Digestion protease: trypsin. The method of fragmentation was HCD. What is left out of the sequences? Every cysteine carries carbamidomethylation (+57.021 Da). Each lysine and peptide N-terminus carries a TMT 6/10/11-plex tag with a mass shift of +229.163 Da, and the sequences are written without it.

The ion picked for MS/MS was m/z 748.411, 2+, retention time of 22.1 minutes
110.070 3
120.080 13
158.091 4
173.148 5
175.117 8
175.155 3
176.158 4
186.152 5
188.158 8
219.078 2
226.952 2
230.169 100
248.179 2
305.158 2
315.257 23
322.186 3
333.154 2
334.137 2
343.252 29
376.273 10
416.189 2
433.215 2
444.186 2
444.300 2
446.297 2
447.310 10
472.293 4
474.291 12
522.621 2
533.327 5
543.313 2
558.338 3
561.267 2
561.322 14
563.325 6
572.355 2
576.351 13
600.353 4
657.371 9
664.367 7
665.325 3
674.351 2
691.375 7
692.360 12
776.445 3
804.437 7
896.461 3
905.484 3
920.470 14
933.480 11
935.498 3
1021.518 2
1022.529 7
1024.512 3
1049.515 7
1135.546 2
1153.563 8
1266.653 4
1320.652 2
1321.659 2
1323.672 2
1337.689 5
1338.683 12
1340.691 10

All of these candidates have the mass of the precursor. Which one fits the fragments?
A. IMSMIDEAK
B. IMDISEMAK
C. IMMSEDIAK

Pick A, IMSMIDEAK.

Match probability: 0.99
Explained peaks:
intact tag	230.169
a1	315.257
b1	343.252
y1	376.273
a2	446.297
y2	447.310
b2	474.291
a3	533.327
b3-H2O	543.313
y3-H2O	558.338
b3	561.322
y3	576.351
a4	664.367
b4-H2O	674.351
y4	691.375
b4	692.360
b6	920.470
y6	935.498
a7	1021.518
y7	1022.529
b7	1049.515
y8	1153.563
Probably mixed in: LEQGFELQFR, charge 2, m/z 748.40; its peaks: y1 175.117, y2 322.186, b2 472.293, y4 563.325, b3 600.353, b4 657.371, b5 804.437, y7 896.461, b6 933.480, y8 1024.512